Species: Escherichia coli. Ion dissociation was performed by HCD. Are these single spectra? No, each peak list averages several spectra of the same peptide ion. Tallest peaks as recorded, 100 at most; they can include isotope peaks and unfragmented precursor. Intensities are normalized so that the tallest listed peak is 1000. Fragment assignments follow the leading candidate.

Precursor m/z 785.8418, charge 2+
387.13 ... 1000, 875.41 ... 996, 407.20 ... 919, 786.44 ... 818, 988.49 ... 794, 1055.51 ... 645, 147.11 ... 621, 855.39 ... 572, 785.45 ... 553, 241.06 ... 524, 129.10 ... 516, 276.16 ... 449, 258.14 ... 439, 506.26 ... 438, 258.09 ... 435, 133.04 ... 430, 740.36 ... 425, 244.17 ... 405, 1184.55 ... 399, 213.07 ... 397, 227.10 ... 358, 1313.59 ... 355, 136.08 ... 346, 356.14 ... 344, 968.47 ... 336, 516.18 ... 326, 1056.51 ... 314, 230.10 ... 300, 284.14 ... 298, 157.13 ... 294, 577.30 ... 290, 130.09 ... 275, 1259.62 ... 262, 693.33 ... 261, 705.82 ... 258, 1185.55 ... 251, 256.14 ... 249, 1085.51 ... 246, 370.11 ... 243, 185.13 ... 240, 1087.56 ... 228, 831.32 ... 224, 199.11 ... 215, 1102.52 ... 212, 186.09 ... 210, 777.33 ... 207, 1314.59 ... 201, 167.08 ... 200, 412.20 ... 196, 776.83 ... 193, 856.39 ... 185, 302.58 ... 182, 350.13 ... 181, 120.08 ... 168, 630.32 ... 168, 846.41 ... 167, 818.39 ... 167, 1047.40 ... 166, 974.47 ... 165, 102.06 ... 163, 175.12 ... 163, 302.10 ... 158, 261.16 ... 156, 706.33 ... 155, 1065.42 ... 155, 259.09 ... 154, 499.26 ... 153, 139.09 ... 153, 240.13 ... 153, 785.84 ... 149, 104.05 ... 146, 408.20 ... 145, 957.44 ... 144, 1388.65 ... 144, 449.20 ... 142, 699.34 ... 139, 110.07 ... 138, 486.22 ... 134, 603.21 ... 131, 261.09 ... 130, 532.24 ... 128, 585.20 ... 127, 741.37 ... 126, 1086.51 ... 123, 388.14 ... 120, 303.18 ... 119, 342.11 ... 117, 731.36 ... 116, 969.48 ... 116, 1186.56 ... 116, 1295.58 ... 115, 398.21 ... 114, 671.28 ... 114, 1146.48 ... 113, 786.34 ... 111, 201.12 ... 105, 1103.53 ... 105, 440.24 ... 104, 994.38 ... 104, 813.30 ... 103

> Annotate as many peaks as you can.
{"147.11": "y1 +K", "276.16": "y2 +E", "407.20": "y3 +M", "506.26": "y4 +V", "577.30": "y5 +A", "740.36": "y6 +Y", "855.39": "y7 +D", "968.47": "y8 +I", "1055.51": "y9 +S", "1184.55": "y10 +E", "1313.59": "y11 +E", "705.82": "y12 2+ +P", "258.09": "b2 +C(cam)P", "387.13": "b3 +E", "516.18": "b4 +E", "603.21": "b5 +S", "831.32": "b7 +ID", "994.38": "b8 +Y", "1065.42": "b9 +A", "129.10": "y1-H2O", "130.09": "y1-NH3", "258.14": "y2-H2O", "585.20": "b5-H2O", "813.30": "b7-H2O", "1047.40": "b9-H2O", "1146.48": "b10-H2O", "133.04": "a1", "230.10": "a2", "776.83": "prec-H2O 2+", "777.33": "prec-NH3 2+", "785.84": "prec 2+", "199.11": "int PE-CO", "201.12": "int SI", "227.10": "int PE", "259.09": "int EE", "261.09": "int ME", "350.13": "int DYA", "356.14": "int PEE", "449.20": "int DYAV", "671.28": "int PEESID", "102.06": "Imm-E", "104.05": "Imm-M", "136.08": "Imm-Y", "388.14": "b3 isotope", "408.20": "y3 isotope", "706.33": "y12 2+ isotope", "741.37": "y6 isotope", "786.34": "prec 2+ isotope", "856.39": "y7 isotope", "969.48": "y8 isotope", "1056.51": "y9 isotope", "1185.55": "y10 isotope", "1186.56": "y10 2nd isotope", "1314.59": "y11 isotope"}

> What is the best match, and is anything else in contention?
- C(cam)PEESIDYAVMEK [99%]

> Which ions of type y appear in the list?
y1, y2, y3, y4, y5, y6, y7, y8, y9, y10, y11 and y12.